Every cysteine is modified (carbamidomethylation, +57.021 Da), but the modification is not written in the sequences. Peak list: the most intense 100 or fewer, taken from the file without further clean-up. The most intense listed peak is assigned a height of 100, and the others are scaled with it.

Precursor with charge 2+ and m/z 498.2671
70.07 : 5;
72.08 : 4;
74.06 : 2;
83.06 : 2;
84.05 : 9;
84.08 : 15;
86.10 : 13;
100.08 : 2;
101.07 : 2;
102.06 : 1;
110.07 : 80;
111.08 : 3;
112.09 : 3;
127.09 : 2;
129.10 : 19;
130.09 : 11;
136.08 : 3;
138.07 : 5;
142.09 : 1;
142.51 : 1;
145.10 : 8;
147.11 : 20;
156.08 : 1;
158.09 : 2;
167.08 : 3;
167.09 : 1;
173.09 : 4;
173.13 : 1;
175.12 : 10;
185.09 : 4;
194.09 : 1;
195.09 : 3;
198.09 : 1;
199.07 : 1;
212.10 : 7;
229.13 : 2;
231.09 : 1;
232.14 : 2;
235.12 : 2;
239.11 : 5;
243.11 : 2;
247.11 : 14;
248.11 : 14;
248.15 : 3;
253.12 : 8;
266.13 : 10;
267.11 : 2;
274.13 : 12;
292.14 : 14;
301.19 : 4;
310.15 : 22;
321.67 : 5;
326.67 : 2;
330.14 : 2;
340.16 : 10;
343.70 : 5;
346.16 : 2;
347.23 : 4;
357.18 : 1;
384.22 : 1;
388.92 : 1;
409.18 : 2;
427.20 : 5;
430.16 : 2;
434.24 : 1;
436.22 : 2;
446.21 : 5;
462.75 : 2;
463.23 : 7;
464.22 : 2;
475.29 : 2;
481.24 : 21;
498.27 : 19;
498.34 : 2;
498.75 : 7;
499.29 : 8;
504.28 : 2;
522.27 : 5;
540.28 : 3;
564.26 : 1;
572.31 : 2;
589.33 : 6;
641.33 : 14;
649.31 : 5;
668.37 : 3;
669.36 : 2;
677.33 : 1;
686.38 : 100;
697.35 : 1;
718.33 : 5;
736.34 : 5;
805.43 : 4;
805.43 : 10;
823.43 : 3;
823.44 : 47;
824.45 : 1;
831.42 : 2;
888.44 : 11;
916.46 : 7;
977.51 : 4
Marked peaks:
* 147.11 = y1
* 347.23 = y3
* 475.29 = y4
* 589.33 = y5
* 686.38 = y6
* 343.70 = y6++
* 823.44 = y7
* 462.75 = y8++
* 173.09 = b2
* 310.15 = b3
* 649.31 = b6
* 736.34 = b7
* 129.10 = y1-H2O
* 130.09 = y1-NH3
* 572.31 = y5-NH3
* 668.37 = y6-H2O
* 669.36 = y6-NH3
* 805.43 = y7-H2O
* 292.14 = b3-H2O
* 718.33 = b7-H2O
* 831.42 = b8-H2O
* 145.10 = a2
* 498.27 = parent++
* 212.10 = internal-PN
* 235.12 = internal-HP
* 239.11 = internal-TH
* 243.11 = internal-NQ
* 330.14 = internal-NQS
* 340.16 = internal-PNQ
* 427.20 = internal-PNQS
* 540.28 = internal-PNQSL
* 70.07 = Imm-P
* 74.06 = Imm-T
* 84.05 = Imm-Q-NH3
* 84.08 = Imm-K-NH3
* 86.10 = Imm-L/I
* 101.07 = Imm-Q
* 110.07 = Imm-H
* 111.08 = Imm-H isotope
* 824.45 = y7 isotope
First choice: ATHPNQSLK (prob. 0.85) or TAHPNQSLK (prob. 0.05)
The evidence is split between these peptides.
Modified residues: none | Cleavages seen: 8 of 8 | Neutral mass: 994.520 Da | Stretches of unproven order: none

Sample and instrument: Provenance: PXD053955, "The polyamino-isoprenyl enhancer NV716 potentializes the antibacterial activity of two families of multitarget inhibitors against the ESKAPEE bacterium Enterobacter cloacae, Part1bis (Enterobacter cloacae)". Taxon: Enterobacter cloacae. Sample conditions: strain: ATCC 23355; material: cell lysate; extract: streptavidin enrichment of click-labelled proteins. Digested with trypsin. The mass spectrometer used for acquisition was Q Exactive Plus. Charge deconvolution was applied to those fragments whose charge was readable.